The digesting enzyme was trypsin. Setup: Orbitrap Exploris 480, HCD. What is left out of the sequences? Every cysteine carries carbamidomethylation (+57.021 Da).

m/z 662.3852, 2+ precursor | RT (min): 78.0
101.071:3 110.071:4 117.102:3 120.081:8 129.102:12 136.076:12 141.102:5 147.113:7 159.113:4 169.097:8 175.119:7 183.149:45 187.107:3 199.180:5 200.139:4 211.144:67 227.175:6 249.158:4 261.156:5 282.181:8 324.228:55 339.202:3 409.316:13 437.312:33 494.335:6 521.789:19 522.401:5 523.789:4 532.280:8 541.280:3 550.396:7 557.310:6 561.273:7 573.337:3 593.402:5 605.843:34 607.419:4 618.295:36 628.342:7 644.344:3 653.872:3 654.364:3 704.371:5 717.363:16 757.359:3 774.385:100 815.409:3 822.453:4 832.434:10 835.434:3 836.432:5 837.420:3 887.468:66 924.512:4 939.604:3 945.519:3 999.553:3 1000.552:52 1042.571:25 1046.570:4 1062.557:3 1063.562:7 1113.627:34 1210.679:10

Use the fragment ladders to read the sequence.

Neutral precursor mass: 1322.756 Da, from m/z 662.3852 at charge 2+.

y series, C-terminal end first, starting from the mass of water plus a proton (19.018):
y1 175.119: +156.101 = R
y? 561.273: +386.154 = an open gap
y? 618.295: +57.022 = G
y? 717.363: +99.068 = V
y? 774.385: +57.022 = G
y? 887.468: +113.083 = L/I
y? 1000.552: +113.084 = L/I
y? 1113.627: +113.075 = L/I
y? 1210.679: +97.052 = P
Subtracting the last y ion from MH+: 113.08 = L/I

b series, N-terminal end first, starting from the mass of a proton (1.007):
b2 211.144: +210.137 = a gap consistent with L/I + P
b3 324.228: +113.084 = L/I
b4 437.312: +113.084 = L/I
b5 550.396: +113.084 = L/I
b6 607.419: +57.023 = G

Combined: LPLLLGVG(386.154 Da)R. These steps give only the mass of each gap. Read L as L or I.

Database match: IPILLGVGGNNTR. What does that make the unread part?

- GNNT: calculated 386.155, observed 386.154
Calculated mass 1322.767 Da; observed 1322.756 Da.

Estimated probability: 90%
Peak assignments:
  774.39 y8+
  211.14 b2+
  887.47 y9+
  324.23 b3+
  1000.55 y10+
  183.15 a2+
  618.30 y6+
  605.84 y12++
  1113.63 y11+
  437.31 b4+
  717.36 y7+
  409.32 a4+
  1210.68 y12+
  561.27 y5+
  175.12 y1+
  550.40 b5+
  494.34 int. PILLG
  227.18 int. IL
  522.40 a5+
  199.18 int. IL-CO
  593.40 int. PILLGV
  607.42 b6+
  653.87 precursor-NH3++
  757.36 y8-NH3+
Another precursor seems to contribute: LPAPIQMALQNK, charge 2, m/z 662.38; its peaks: y1+ 147.11, y2+ 261.16, b3+ 282.18, y5+ 573.34, y6+ 704.37, b8+ 822.45, y7+ 832.43, y8+ 945.52, y9+ 1042.57